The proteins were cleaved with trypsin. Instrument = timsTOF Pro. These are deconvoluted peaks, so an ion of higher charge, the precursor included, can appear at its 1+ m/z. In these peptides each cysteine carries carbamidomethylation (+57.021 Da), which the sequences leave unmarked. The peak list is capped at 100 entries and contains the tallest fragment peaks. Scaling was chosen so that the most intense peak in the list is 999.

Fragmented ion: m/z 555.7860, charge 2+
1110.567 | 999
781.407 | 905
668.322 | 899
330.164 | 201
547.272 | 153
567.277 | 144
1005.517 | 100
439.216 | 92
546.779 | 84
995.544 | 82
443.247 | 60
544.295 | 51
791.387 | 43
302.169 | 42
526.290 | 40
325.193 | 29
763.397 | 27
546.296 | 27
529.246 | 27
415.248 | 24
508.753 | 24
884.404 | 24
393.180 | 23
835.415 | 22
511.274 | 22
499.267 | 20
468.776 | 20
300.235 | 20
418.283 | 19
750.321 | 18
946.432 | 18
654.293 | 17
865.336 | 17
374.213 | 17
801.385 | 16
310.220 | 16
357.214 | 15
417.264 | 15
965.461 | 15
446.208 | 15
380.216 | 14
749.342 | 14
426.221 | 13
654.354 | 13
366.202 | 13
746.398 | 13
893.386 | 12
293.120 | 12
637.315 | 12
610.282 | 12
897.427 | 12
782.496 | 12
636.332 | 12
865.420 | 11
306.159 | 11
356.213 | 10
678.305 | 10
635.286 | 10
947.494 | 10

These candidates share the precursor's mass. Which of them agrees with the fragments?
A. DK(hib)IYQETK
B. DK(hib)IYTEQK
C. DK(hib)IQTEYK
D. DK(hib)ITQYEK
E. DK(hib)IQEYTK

Candidate D. Matched fragment ions of the b and y series: 5 for A, 5 for B, 7 for C, 9 for D and 5 for E.

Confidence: 90%
Fragment ions:
1110.567  prec
781.407  y6
668.322  y5
330.164  b2
547.272  prec-NH3++
567.277  y4
439.216  y3
546.779  prec-H2O++
995.544  y7
443.247  b3
544.295  b4
302.169  a2
526.290  b4-H2O
763.397  y6-H2O
835.415  b6
426.221  b3-NH3